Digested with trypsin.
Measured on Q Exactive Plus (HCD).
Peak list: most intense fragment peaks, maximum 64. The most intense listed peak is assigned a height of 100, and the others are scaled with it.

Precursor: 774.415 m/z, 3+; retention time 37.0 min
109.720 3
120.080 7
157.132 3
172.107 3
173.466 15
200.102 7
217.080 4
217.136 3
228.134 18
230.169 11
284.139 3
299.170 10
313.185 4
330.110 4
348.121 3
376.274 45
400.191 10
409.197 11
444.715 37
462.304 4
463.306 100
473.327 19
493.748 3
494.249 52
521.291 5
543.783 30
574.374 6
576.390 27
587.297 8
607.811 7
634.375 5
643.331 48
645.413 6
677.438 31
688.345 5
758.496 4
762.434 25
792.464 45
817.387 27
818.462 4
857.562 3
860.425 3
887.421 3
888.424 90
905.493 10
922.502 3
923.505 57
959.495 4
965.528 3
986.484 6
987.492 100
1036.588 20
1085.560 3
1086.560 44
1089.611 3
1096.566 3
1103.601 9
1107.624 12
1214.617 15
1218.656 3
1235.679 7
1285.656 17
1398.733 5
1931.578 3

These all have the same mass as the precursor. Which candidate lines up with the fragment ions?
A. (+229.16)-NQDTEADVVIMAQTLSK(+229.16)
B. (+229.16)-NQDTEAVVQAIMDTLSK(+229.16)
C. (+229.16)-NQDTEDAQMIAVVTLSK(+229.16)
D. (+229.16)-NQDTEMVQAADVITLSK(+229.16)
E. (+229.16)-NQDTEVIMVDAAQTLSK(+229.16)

Option B.

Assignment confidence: confident
Identified fragments: 172.107 is int(QA-CO), 200.102 is int(QA), 217.080 is int(DT), 228.134 is int(VQ), 230.169 is tag ion, 299.170 is int(VQA), 313.185 is int(QAI), 330.110 is int(MDT-H2O), 348.121 is int(MDT), 376.274 is y1, 463.306 is y2, 576.390 is y3, 587.297 is b3, 677.438 is y4, 688.345 is b4, 792.464 is y5, 817.387 is b5, 860.425 is a6, 888.424 is b6, 905.493 is y6-H2O, 923.505 is y6, 959.495 is a7, 987.492 is b7, 1036.588 is y7, 1086.560 is b8, 1089.611 is y8-H2O, 1107.624 is y8, 1214.617 is b9, 1218.656 is y9-NH3, 1235.679 is y9, 1285.656 is b10, 1398.733 is b11